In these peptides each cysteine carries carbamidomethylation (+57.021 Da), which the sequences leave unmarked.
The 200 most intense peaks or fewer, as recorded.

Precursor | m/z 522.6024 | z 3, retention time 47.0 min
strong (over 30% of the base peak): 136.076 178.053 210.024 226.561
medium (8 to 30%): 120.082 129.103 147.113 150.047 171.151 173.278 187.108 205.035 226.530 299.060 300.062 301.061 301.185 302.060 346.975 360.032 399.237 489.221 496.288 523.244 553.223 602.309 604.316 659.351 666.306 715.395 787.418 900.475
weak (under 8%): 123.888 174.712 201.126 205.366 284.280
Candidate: RLEPYQIICAM(ox)R
Chance of being right: 99%
Could also be: none
Modified residues: oxidation on M11 | Formula: C67H112N20O19S2 | Mass error: -0.0 ppm | Intensity explained: 26% | Bond coverage: 6 of 11 | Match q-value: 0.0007 | Protein match: D-isomer specific 2-hydroxyacid dehydrogenase NAD-binding domain-containing protein (FOMPIDRAFT_51222, S8EL00) | Observed mass: 1564.785 Da
Peak annotations: Imm-Y = 136.08; b3 = 399.24; y4-CH4SO = 489.22; b4 = 496.29; y4 = 553.22; y5-CH4SO = 602.31; b5 = 659.35; y5 = 666.31; y6-CH4SO = 715.40; b6 = 787.42

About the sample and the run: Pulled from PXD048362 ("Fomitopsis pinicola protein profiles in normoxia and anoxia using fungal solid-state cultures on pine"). Organism(s): Fomitopsis pinicola. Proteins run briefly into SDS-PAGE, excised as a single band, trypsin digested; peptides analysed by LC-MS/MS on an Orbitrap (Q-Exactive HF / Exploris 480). Peptides were produced with trypsin as the protease. The instrument used was Orbitrap Exploris 480.